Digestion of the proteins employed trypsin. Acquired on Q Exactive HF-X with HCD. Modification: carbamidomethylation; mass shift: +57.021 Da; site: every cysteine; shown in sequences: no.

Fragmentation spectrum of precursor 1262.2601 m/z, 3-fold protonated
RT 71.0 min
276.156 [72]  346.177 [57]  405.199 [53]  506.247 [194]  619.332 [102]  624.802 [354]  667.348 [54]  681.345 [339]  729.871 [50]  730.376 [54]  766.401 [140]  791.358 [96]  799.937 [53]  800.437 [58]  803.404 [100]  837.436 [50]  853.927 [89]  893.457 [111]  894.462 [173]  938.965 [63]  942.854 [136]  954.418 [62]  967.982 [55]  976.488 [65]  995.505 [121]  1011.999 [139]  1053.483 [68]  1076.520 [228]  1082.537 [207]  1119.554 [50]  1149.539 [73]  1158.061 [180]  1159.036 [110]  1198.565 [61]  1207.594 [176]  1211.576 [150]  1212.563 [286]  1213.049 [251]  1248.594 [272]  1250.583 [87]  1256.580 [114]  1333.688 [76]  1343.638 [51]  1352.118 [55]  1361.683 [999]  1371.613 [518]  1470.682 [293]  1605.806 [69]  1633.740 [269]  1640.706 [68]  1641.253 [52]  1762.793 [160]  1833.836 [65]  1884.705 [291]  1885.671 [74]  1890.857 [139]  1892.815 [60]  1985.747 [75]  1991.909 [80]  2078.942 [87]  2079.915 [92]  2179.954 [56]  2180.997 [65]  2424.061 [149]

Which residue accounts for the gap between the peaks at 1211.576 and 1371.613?
Observed difference: 160.037. Matching residue: cysteine (C) with carbamidomethylation. Residue mass: 160.031.

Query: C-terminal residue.
Lysine [K].

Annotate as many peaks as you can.
mz,ion
276.156,y2
405.199,y3
506.247,y4
619.332,y5
766.401,y6
837.436,y7
894.462,y8
995.505,y9
1082.537,y10
1211.576,y11
1371.613,y12
1470.682,y13
1633.740,y14
1762.793,y15
1833.836,y16
1890.857,y17
1991.909,y18
2078.942,y19
2179.954,y20
2424.061,y22
1212.563,y22^2
893.457,b8
1119.554,b10
1248.594,b11
624.802,b11^2
1361.683,b12
681.345,b12^2
729.871,b13^2
1605.806,b14
803.404,b14^2
853.927,b15^2
976.488,b18^2
1011.999,b19^2
1076.520,b20^2
1158.061,b21^2
1207.594,b22^2
1352.118,b24^2
938.965,b17-H2O^2
967.982,b18-NH3^2
1149.539,b21-NH3^2
1198.565,b22-H2O^2
1333.688,a12
1256.580,parent-NH3^3
346.177,internal PFT
730.376,b13^2 isotope

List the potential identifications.
1) VPTSHTRNPEEIPFTSTGAEYVCESTGAFLTEEK [99%]

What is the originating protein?
Glyceraldehyde-3-phosphate dehydrogenase (GAP, D7FSU9), residues 115 to 148.

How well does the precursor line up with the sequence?
By calculation the m/z is 1262.2597, which means an error of +0.3 ppm.

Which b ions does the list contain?
b8, b10, b11, b12, b13, b14, b15, b18, b19, b20, b21, b22 and b24.